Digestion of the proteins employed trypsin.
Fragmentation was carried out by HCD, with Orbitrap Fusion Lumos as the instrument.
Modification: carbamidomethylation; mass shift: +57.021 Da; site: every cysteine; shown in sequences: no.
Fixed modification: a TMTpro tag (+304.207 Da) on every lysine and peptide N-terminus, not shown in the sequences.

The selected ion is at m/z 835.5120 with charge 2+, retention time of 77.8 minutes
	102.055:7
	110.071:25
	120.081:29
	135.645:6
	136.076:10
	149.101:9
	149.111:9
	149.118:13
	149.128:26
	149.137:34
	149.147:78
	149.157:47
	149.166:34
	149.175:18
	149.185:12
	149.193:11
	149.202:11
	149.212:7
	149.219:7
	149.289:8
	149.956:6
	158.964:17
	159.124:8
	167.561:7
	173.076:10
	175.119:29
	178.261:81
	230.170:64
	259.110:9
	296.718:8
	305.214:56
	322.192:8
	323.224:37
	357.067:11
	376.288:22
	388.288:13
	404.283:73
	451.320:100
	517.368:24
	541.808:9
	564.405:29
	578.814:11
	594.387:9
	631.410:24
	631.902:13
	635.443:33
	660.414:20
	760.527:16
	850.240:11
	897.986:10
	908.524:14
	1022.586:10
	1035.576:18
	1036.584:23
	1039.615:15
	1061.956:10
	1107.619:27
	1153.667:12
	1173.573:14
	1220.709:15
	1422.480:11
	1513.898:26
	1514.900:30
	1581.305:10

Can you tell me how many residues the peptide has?
Its length is 9 residues.

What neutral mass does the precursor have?
The neutral mass is 1669.009 Da, from (m/z − 1.00728) × 2.

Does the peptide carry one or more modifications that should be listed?
No, none.

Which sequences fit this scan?
VLNFEQAIK, probability 99%

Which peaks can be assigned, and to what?
102.055 [E immonium] | 120.081 [F immonium] | 305.214 [cleaved tag] | 376.288 [a1] | 404.283 [b1] | 451.320 [y1] | 517.368 [b2] | 564.405 [y2] | 631.410 [b3] | 635.443 [y3] | 1022.586 [y6-NH3] | 1035.576 [b6] | 1036.584 [b6+i] | 1039.615 [y6] | 1153.667 [y7]

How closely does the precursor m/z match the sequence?
Error in ppm: +2.1 (calculated m/z 835.5103).

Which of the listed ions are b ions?
b1, b2, b3 and b6.

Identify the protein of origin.
N-alpha-acetyltransferase 35, NatC auxiliary subunit (Naa35, Q6PHQ8), residues 83 to 91.